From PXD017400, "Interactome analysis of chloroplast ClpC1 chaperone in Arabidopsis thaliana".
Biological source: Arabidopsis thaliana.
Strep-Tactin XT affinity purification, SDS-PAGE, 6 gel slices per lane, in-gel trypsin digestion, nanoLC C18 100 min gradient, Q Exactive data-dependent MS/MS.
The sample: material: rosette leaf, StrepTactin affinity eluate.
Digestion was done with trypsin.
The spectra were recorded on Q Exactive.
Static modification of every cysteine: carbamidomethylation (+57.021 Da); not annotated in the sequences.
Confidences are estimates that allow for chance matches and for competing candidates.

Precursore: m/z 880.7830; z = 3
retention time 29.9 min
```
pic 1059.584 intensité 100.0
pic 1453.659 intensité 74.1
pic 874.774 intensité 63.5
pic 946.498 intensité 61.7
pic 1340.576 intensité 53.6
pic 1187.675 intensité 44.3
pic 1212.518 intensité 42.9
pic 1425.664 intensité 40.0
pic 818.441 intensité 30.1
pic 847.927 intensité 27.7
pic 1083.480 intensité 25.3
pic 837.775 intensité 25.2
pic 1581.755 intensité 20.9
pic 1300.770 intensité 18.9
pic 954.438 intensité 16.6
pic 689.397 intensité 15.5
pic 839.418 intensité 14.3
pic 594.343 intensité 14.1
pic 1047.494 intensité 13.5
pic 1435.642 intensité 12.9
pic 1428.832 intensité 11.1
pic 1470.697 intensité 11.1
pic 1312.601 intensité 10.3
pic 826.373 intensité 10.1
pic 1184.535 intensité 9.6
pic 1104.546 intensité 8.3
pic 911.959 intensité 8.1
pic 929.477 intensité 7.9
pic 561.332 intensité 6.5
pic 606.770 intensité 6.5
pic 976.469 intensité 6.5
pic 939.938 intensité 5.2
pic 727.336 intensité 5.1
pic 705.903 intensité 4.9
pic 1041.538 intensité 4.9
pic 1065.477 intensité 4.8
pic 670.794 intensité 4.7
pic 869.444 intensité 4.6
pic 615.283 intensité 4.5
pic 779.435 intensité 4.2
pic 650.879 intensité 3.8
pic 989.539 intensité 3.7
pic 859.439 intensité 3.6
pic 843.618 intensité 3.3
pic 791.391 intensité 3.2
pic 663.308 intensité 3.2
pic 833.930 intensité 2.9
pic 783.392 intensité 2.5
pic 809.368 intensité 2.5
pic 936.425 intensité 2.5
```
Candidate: EFRETYQEEQLKLQEQITTAR
How sure: 0.99
Modified residues: none; Molecular formula: C114H182N32O40; Theoretical neutral mass: 2639.3191 Da; Explained intensity: 88%; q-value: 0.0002; Stretches of unproven order: E1-R3, E4-T5, I17-R21
Matched peaks: 561.332 -> y(5); 594.343 -> y(10)++; 606.770 -> b(9)++; 650.879 -> y(11)++; 663.308 -> b(5); 670.794 -> b(10)++; 689.397 -> y(6); 705.903 -> y(12)-H2O++; 727.336 -> b(11)++; 779.435 -> y(13)++; 791.391 -> b(12)++; 818.441 -> y(7); 826.373 -> b(6); 839.418 -> b(13)-NH3++; 847.927 -> b(13)++; 874.774 -> precursor-H2O+++; 911.959 -> b(14)++; 929.477 -> y(8)-NH3; 936.425 -> b(7)-H2O; 946.498 -> y(8); 954.438 -> b(7); 976.469 -> b(15)++; 1059.584 -> y(9); 1065.477 -> b(8)-H2O; 1083.480 -> b(8); 1104.546 -> y(18)++; 1187.675 -> y(10); 1212.518 -> b(9); 1300.770 -> y(11); 1340.576 -> b(10); 1425.664 -> a(11); 1428.832 -> y(12); 1435.642 -> b(11)-H2O; 1453.659 -> b(11); 1581.755 -> b(12)